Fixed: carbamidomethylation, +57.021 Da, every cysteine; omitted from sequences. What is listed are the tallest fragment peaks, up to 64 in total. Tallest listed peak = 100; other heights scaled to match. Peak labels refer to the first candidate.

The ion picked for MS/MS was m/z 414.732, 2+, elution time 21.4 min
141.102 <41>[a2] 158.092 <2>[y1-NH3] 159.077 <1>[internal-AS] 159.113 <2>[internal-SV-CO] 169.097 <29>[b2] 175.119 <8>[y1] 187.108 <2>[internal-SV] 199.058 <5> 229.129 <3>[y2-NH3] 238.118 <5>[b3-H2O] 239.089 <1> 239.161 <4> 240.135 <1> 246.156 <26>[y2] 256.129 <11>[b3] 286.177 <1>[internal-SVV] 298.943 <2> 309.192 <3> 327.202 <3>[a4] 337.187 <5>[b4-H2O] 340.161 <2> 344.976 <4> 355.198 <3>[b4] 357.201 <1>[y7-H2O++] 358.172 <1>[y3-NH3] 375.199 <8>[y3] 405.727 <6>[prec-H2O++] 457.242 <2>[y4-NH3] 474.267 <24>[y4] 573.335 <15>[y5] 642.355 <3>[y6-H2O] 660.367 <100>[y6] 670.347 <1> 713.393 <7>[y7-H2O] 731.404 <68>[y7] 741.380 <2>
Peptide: PASVVEAR [99%]
Chemical formula: C35H61N11O12
Theoretical neutral mass: 827.4501 Da
Matched intensity: 94%
Cleavages seen: 7 of 7
Source protein: Dipeptidyl peptidase 2 (DPP7, Q9UHL4)
Species: Homo sapiens
Order not shown by the fragments: none

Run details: Source organism: Homo sapiens. Acquired with HCD fragmentation.